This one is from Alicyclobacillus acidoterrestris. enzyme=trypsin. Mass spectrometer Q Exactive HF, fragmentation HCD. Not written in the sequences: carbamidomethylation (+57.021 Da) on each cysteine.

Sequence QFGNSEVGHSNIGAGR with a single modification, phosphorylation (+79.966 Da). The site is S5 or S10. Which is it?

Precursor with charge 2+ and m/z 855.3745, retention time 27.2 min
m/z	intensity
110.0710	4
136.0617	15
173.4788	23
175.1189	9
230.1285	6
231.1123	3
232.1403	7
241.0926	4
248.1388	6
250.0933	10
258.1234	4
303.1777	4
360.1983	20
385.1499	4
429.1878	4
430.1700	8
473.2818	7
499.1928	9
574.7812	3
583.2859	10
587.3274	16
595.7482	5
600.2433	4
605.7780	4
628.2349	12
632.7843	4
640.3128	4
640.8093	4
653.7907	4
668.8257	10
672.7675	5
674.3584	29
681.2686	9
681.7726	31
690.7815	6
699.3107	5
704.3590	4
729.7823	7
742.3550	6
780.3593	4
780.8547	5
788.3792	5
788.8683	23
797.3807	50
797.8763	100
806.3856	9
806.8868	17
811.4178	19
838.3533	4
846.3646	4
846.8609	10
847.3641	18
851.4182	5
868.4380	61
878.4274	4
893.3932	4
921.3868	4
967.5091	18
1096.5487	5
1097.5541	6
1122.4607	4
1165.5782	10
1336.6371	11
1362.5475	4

The modification is assigned to S5: QFGNS[Phospho]EVGHSNIGAGR. Modification at S5 explains y7 at 674.3584, y8 at 811.4178 and y9 at 868.4380; modification at S10 does not.

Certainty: confident, 99%
Peak identities: immonium H at 110.0710 | y1 at 175.1189 | y2 at 232.1403 | a2 at 248.1388 | b2-18 at 258.1234 | y3 at 303.1777 | y4 at 360.1983 | b4-18 at 429.1878 | b4-17 at 430.1700 | y5 at 473.2818 | y12-98(2+) at 583.2859 | y6 at 587.3274 | y13-98(2+) at 640.3128 | y13-98(2+) M+1 at 640.8093 | y14-98(2+) at 668.8257 | y7 at 674.3584 | y15-98(2+) at 742.3550 | parent-98(2+) at 806.3856 | parent-98(2+) M+1 at 806.8868 | y8 at 811.4178 | parent-18(2+) at 846.3646 | parent-17(2+) at 846.8609 | parent-17(2+) M+1 at 847.3641 | y9-17 at 851.4182 | y9 at 868.4380 | y10 at 967.5091 | y11 at 1096.5487 | y11 M+1 at 1097.5541 | y12-98 at 1165.5782 | y14-98 at 1336.6371